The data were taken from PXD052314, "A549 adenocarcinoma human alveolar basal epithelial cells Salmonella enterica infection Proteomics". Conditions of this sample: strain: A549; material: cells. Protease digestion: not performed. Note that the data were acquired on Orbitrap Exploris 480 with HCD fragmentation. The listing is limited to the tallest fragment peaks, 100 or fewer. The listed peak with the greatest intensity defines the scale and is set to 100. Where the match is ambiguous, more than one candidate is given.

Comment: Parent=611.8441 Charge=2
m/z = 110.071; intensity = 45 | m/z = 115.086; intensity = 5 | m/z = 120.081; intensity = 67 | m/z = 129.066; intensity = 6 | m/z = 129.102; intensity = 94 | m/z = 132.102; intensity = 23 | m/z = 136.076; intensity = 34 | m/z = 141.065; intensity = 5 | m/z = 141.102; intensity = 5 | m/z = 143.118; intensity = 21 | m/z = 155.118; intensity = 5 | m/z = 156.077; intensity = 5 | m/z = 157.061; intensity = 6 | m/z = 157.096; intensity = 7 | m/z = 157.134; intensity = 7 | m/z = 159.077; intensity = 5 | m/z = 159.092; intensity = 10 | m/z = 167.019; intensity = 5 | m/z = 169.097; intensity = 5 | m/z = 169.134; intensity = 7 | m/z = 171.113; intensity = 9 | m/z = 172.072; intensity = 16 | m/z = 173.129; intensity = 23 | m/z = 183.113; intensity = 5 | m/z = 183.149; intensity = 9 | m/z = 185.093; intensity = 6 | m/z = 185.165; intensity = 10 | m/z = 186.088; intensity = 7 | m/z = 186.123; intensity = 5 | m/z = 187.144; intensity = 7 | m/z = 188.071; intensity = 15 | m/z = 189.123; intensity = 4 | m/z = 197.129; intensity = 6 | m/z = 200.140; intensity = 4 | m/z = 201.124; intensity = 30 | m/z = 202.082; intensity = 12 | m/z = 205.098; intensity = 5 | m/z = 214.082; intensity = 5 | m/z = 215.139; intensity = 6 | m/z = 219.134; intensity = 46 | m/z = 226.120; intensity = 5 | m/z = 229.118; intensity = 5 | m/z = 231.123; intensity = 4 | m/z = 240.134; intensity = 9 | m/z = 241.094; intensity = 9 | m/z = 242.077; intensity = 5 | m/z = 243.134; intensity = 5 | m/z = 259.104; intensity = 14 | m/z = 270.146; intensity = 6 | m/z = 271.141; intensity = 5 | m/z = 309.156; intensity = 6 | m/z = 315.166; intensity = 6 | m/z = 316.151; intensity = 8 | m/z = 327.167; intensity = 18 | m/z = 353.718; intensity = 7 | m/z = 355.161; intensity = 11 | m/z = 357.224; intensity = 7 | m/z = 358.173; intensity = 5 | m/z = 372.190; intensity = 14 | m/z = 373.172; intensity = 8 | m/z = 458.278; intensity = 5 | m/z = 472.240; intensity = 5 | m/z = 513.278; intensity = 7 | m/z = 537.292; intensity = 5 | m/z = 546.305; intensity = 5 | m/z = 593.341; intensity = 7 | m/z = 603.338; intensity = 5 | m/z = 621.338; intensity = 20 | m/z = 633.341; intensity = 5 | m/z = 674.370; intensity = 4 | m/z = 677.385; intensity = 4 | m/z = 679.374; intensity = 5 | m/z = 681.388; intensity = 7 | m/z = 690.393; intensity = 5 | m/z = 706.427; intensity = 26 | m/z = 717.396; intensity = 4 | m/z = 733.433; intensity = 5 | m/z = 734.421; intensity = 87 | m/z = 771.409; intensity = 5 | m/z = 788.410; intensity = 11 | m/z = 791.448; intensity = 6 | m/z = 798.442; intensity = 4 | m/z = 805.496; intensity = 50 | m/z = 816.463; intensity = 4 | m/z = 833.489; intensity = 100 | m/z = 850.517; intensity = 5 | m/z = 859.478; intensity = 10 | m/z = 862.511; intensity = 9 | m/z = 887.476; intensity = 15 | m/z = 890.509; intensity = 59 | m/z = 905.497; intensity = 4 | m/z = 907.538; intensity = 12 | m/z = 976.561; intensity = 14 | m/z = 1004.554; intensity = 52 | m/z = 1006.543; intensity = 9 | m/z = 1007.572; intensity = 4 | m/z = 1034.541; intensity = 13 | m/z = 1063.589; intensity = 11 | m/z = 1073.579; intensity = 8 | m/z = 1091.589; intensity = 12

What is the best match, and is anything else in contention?
SLRTYLVGNSL (prob. 0.99)

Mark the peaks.
132.102 (y1), 219.134 (y2), 201.124 (b2), 357.224 (b3), 458.278 (b4), 621.338 (b5), 734.421 (b6), 833.489 (b7), 890.509 (b8), 1004.554 (b9), 1091.589 (b10), 315.166 (y3-18), 316.151 (y3-17), 372.190 (y4-18), 373.172 (y4-17), 472.240 (y5-17), 183.113 (b2-18), 717.396 (b6-17), 816.463 (b7-17), 1073.579 (b10-18), 537.292 (b10-18^2), 173.129 (a2), 593.341 (a5), 706.427 (a6), 805.496 (a7), 862.511 (a8), 976.561 (a9), 1063.589 (a10), 603.338 (prec-17^2), 129.102 (internal-VG-28), 157.096 (internal-VG), 172.072 (internal-GN), 202.082 (internal-NS), 241.094 (internal-GNS-18), 259.104 (internal-GNS), 271.141 (internal-VGN), 358.173 (internal-VGNS), 136.076 (immonium Y)

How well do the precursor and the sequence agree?
The error is +1.6 ppm, given a calculated m/z of 611.8431.

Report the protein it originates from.
Bifunctional glutamate/proline--tRNA ligase (EPRS1, P07814, Homo sapiens), residues 107 to 117.